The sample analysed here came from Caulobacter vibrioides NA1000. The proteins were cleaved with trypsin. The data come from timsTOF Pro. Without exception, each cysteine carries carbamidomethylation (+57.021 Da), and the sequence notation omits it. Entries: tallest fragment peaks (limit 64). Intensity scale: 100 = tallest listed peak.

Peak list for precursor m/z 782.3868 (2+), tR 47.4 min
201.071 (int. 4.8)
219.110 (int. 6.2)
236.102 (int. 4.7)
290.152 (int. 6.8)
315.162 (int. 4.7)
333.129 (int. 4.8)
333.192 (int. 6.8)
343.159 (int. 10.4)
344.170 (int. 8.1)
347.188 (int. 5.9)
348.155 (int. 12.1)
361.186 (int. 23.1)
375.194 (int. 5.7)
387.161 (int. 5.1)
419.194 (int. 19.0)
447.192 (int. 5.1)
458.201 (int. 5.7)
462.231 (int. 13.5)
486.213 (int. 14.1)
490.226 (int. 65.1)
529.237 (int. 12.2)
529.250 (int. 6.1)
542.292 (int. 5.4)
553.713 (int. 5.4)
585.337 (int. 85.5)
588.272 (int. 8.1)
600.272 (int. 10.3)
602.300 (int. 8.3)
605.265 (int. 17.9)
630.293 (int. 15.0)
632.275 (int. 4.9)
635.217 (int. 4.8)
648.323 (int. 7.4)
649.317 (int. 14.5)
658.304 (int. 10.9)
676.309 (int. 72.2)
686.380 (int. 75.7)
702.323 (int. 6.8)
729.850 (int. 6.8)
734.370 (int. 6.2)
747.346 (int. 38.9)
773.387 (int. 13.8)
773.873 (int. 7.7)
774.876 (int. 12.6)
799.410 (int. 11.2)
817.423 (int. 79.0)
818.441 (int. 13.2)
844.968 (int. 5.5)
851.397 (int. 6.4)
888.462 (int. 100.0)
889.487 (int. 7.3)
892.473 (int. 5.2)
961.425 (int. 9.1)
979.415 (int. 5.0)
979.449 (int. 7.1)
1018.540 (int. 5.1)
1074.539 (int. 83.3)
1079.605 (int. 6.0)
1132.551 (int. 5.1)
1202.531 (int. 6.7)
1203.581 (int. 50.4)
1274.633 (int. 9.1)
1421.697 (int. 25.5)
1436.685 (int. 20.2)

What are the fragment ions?
290.152,b3
333.192,a4
348.155,int FAE
361.186,b4
375.194,y3
419.194,int AFAE
458.201,int AEWA
462.231,a5
490.226,b5
529.250,y9-NH3(2+)
585.337,y5
602.300,y10(2+)
658.304,b6-H2O
676.309,b6
686.380,y6
747.346,b7
773.387,parent-H2O(2+)
773.873,parent-NH3(2+)
799.410,y7-H2O
817.423,y7
888.462,y8
961.425,b9-H2O
979.449,b9
1074.539,y9
1203.581,y10
1274.633,y11
1421.697,y12

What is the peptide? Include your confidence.
  AAFAEWAMTPLAER | 0.99

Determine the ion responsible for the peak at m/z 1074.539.
At m/z 1074.539 the ion is y9, which denotes the last 9 residues (WAMTPLAER), charge 1+.

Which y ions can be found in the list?
y3, y5, y6, y7, y8, y9, y10, y11 and y12.